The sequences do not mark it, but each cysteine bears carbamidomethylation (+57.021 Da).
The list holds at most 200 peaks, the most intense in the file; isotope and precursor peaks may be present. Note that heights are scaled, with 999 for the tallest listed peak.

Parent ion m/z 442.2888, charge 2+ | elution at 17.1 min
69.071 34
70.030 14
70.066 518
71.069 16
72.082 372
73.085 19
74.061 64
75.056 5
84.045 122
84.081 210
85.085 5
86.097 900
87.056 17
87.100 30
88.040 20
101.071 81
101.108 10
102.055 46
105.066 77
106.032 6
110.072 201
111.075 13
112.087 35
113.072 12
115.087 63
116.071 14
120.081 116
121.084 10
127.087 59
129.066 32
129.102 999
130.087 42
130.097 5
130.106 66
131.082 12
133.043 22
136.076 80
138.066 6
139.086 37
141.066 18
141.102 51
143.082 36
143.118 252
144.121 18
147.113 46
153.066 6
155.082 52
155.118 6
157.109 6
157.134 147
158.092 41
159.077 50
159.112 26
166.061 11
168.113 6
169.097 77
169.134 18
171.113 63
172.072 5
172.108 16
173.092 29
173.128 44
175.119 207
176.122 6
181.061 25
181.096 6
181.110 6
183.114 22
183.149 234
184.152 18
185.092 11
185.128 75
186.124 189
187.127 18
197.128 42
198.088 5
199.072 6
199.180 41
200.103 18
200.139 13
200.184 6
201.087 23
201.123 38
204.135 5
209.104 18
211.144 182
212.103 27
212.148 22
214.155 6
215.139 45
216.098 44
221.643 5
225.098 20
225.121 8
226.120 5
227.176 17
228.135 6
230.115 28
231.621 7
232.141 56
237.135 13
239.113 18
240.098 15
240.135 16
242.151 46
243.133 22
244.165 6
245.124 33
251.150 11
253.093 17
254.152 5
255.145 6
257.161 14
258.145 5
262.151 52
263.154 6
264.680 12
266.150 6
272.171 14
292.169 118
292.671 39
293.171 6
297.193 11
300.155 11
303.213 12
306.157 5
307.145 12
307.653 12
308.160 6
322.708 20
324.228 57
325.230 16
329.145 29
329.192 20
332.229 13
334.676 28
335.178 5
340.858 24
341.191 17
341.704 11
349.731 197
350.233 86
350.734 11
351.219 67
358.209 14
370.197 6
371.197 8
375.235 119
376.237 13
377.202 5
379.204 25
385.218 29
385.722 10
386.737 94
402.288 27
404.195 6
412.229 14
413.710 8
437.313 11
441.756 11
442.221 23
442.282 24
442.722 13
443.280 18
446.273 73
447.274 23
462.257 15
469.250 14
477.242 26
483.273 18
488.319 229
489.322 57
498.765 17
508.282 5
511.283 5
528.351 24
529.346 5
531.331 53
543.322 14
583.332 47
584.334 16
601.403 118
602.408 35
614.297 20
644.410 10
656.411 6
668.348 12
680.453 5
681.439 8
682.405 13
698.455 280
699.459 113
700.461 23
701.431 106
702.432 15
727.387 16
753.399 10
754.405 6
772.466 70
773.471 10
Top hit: GKPLILSR
Match probability: 0.99
PTMs: none; Theoretical neutral mass: 882.5651 Da; Precursor error: -2.3 ppm; Backbone bonds with an ion: 6 of 7; Source protein: MAX gene-associated protein (MGA, Q8IWI9); Protein's organism: Homo sapiens; Order not shown by the fragments: G1-K2
Fragment annotation: 70.066 [imm. P], 71.069 [imm. P isotope], 84.081 [imm. K-NH3], 85.085 [imm. K-NH3 isotope], 86.097 [imm. L/I], 87.100 [imm. L/I isotope], 101.108 [imm. K], 112.087 [imm. R-NH3], 157.109 [y1-H2O], 158.092 [y1-NH3], 168.113 [b2-H2O], 169.097 [b2-NH3], 175.119 [y1], 176.122 [y1 isotope], 186.124 [b2], 187.127 [b2 isotope], 245.124 [y2-NH3], 262.151 [y2], 263.154 [y2 isotope], 266.150 [b3-NH3], 324.228 [int(PLI)], 325.230 [int(PLI) isotope], 349.731 [y6++], 350.233 [y6++ isotope], 350.734 [y6++ 2nd isotope], 358.209 [y3-NH3], 375.235 [y3], 376.237 [y3 isotope], 437.313 [int(PLIL)], 488.319 [y4], 489.322 [y4 isotope], 601.403 [y5], 602.408 [y5 isotope], 698.455 [y6], 699.459 [y6 isotope], 700.461 [y6 2nd isotope]

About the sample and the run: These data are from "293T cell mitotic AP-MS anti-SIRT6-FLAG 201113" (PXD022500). Sample origin: Homo sapiens. Sample conditions: strain: HEK293T; material: cells; treatment: paclitaxel (mitotic arrest); time: mitosis; medium: DMEM with 10% fetal bovine serum; extract: anti-FLAG immunoprecipitation, in-gel digest. Enzyme: trypsin. Instrument used: Q Exactive HF. Fragmentation used: HCD.